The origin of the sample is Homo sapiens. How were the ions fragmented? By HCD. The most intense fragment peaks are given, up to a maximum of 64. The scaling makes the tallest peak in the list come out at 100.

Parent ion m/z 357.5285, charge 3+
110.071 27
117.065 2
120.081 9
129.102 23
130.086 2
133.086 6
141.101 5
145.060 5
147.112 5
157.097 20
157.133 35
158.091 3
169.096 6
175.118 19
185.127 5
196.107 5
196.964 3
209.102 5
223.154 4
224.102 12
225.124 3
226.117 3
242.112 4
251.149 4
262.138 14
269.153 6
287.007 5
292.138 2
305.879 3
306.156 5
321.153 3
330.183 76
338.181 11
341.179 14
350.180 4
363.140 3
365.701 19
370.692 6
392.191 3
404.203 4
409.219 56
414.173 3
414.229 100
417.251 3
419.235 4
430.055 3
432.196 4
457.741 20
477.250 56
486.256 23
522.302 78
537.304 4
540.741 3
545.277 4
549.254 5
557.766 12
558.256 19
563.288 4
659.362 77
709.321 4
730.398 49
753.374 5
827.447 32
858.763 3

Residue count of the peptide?
10 residues in total.

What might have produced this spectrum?
VGSPAHLAYR
Probability: 99%
Other candidates: none

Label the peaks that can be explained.
Imm-H 110.071, GS-28 internal 117.065, a2 129.102, PA-28 internal 141.101, GS internal 145.060, b2 157.097, LA-28 internal 157.133, y1-17 158.091, PA internal 169.096, y1 175.118, LA internal 185.127, AH internal 209.102, HL-28 internal 223.154, GSP-18 internal 224.102, b3-18 226.117, GSP internal 242.112, HL internal 251.149, PAH internal 306.156, y2-17 321.153, y5^2 330.183, y2 338.181, b4 341.179, y6^2 365.701, y3-17 392.191, y3 409.219, y7^2 414.229, PAHL internal 419.235, y8^2 457.741, y9-18^2 477.250, y9^2 486.256, y4 522.302, y5 659.362, y6 730.398, y7 827.447

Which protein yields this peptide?
Acetyl-coenzyme A thioesterase (ACOT12, Q8WYK0), residues 396 to 405.

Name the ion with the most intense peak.
The signal at m/z 414.229 is annotated y7^2: the last 7 residues (PAHLAYR), charge 2+.

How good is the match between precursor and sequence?
Error in ppm: -3.0 (calculated m/z 357.5296).

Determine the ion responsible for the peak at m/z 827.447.
The ion y7 accounts for m/z 827.447: the last 7 residues (PAHLAYR), charge 1+.